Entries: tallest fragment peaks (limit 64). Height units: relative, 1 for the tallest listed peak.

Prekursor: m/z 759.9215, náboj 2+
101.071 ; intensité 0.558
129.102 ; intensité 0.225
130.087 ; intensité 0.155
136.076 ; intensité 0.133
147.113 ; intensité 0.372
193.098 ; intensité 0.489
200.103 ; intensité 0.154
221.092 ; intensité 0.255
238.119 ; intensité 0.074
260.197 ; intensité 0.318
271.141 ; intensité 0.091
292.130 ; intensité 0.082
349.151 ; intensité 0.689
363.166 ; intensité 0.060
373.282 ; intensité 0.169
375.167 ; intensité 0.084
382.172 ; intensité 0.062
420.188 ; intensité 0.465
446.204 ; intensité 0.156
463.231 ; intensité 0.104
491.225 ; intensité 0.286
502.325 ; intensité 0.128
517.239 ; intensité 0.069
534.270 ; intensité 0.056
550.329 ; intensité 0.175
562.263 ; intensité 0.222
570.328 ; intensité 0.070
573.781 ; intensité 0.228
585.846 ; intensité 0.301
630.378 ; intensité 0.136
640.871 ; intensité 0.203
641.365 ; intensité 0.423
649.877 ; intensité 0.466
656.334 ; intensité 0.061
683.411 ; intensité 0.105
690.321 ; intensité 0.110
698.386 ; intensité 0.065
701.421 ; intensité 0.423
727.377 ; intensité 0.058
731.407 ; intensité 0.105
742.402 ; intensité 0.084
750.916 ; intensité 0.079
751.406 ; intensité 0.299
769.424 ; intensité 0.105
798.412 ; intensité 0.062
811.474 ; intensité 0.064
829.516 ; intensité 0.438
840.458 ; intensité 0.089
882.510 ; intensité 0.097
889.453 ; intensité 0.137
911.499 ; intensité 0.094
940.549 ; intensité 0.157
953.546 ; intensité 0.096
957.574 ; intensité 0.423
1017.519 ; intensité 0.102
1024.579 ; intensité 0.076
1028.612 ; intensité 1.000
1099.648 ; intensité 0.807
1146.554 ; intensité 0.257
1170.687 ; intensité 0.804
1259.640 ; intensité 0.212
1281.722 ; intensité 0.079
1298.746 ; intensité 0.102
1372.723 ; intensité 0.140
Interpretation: GYQAAAQKAQELLK (0.99)
Modifications: none; Chemical formula: C67H111N19O21; Calculated mass: 1517.8202 Da; Error: +5.4 ppm; Bonds covered: 13 of 13; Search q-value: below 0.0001; Residues whose order the peaks leave open: none
Explained peaks: imm Q at 101.071 | y1-H2O at 129.102 | y1-NH3 at 130.087 | imm Y at 136.076 | y1 at 147.113 | a2 at 193.098 | internal QA at 200.103 | b2 at 221.092 | y2 at 260.197 | internal QAA at 271.141 | internal YQ at 292.130 | b3 at 349.151 | internal YQA at 363.166 | y3 at 373.282 | b4 at 420.188 | a5 at 463.231 | b5 at 491.225 | y4 at 502.325 | a6 at 534.270 | y10^2 at 550.329 | b6 at 562.263 | b11^2 at 573.781 | y11^2 at 585.846 | y5 at 630.378 | y12-H2O^2 at 640.871 | y12-NH3^2 at 641.365 | y12^2 at 649.877 | y6-H2O at 683.411 | b7 at 690.321 | y6 at 701.421 | y13^2 at 731.407 | p-H2O^2 at 750.916 | p-NH3^2 at 751.406 | y7 at 829.516 | b9 at 889.453 | y8-NH3 at 940.549 | y8 at 957.574 | b10 at 1017.519 | y9 at 1028.612 | y10 at 1099.648 | b11 at 1146.554 | y11 at 1170.687 | b12 at 1259.640 | y12-NH3 at 1281.722 | y12 at 1298.746 | b13 at 1372.723

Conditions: Organisms in this study: Nitratidesulfovibrio vulgaris str. Hildenborough and Methanococcus maripaludis S2. Sample conditions: treatment: monoculture; material: whole cells; medium: CCMA medium, anaerobic, 37 °C; time: stationary phase. Cleavage enzyme: trypsin. Fragmentation by HCD; spectra measured on Orbitrap Exploris 480.